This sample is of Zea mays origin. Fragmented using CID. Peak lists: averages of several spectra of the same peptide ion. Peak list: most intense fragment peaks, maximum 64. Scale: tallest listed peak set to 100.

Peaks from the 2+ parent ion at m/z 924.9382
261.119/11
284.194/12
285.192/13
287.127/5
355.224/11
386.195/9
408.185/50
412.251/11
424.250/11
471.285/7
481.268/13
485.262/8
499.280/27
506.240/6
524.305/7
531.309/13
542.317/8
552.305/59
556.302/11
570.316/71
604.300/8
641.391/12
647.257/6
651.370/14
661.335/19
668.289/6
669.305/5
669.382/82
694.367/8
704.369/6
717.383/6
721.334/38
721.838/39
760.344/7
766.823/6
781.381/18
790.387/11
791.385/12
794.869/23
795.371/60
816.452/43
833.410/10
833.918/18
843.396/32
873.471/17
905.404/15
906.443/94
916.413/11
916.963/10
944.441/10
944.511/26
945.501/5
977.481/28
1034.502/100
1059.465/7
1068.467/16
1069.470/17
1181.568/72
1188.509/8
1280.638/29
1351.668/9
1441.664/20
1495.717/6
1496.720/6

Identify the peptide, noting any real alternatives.
- YPFPYLYDESQEVAK - 99%

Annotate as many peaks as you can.
b2 261.119
b3 408.185
y5-H2O 556.302
y6 661.335
b5 668.289
y12++ 721.334
y12++ iso1 721.838
b6 781.381
y7 790.387
y13++ 794.869
y14++ 843.396
y8 905.404
precursor-NH3++ 916.413
b7 944.441
b8 1059.465
y9 1068.467
y9 iso1 1069.470
b9 1188.509
y12 1441.664

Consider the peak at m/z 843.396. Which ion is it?
Peak at m/z 843.396, assigned y14++: the last 14 residues (PFPYLYDESQEVAK), charge 2+.

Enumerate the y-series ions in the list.
y6, y7, y8, y9, y12, y13 and y14.

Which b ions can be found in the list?
b2, b3, b5, b6, b7, b8 and b9.